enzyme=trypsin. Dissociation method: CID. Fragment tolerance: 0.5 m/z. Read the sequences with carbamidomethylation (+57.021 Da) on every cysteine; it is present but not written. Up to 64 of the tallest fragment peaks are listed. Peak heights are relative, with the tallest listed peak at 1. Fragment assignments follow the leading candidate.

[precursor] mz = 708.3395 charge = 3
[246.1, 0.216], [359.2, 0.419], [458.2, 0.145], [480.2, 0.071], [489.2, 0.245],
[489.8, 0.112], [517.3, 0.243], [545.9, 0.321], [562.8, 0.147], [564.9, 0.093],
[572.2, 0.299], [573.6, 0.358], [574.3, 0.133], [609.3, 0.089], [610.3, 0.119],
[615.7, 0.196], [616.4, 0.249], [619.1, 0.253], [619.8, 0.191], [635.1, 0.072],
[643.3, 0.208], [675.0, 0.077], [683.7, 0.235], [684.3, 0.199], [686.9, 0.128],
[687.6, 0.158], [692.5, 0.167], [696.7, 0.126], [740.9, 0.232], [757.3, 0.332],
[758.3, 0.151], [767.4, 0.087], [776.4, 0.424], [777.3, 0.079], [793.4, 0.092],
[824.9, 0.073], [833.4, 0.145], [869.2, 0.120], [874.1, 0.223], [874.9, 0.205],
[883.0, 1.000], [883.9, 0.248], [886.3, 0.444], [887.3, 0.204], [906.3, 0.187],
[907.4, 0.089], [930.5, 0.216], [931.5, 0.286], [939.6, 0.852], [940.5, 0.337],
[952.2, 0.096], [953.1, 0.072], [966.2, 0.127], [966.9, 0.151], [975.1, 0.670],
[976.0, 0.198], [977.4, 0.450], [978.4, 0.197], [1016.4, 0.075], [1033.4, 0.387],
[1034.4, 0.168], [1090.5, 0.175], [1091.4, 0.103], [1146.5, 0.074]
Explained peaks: 619.1 is y5; 1033.4 is y9; 517.3 is y9++; 1146.5 is y10 +L; 573.6 is y10++; 609.3 is y11++ +A; 906.3 is b8; 977.4 is b9 +A; 1090.5 is b10 +L; 545.9 is b10++; 975.1 is b18++; 1016.4 is y9-NH3; 480.2 is b9-H2O++; 907.4 is b8 13C; 978.4 is b9 13C; 1034.4 is y9 13C; 1091.4 is b10 13C
Candidate peptides:
- ALQEAHQQALGDLQ(+0.98)AEEDR | 50%